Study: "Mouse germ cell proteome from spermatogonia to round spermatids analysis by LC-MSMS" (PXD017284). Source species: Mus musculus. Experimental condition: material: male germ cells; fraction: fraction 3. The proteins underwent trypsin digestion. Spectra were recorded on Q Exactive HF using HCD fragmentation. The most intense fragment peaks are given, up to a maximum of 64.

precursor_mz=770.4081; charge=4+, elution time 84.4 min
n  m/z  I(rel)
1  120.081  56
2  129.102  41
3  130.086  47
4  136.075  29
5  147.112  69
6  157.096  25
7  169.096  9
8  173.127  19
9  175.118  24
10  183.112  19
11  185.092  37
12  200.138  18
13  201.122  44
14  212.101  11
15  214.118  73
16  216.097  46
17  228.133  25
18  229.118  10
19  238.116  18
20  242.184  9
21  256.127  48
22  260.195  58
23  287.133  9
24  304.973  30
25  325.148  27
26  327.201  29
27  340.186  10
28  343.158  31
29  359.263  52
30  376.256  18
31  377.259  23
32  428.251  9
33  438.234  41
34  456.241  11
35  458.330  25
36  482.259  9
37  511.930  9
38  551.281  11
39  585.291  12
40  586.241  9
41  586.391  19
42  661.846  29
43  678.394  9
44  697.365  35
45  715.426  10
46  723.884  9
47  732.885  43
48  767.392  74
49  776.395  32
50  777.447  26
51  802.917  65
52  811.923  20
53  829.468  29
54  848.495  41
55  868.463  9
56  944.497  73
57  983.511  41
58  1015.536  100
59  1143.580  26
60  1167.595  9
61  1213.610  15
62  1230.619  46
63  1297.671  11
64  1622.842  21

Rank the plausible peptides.
SPASIEELRPLEAASAILSQADNEQVVLK [high, 99%]

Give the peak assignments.
147.112 → y1
260.195 → y2
359.263 → y3
458.330 → y4
586.391 → y5
715.426 → y6
829.468 → y7
944.497 → y8
1015.536 → y9
1143.580 → y10
1230.619 → y11
185.092 → b2
256.127 → b3
343.158 → b4
456.241 → b5
585.291 → b6
983.511 → b9
661.846 → b12^2
697.365 → b13^2
732.885 → b14^2
776.395 → b15^2
1622.842 → b16
811.923 → b16^2
868.463 → b17^2
129.102 → y1-H2O
130.086 → y1-NH3
242.184 → y2-H2O
1213.610 → y11-NH3
238.116 → b3-H2O
325.148 → b4-H2O
438.234 → b5-H2O
723.884 → b14-H2O^2
767.392 → b15-H2O^2
802.917 → b16-H2O^2
157.096 → a2
228.133 → a3
428.251 → a5
169.096 → internal PA
173.127 → internal SI-CO
183.112 → internal SI-H2O
201.122 → internal SI
216.097 → internal SQ
287.133 → internal SQA
327.201 → internal QVV
340.186 → internal PLE
482.259 → internal PLEAA

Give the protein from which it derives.
Guanine nucleotide-binding protein-like 3 (Gnl3, Q8CI11), residues 319 to 347.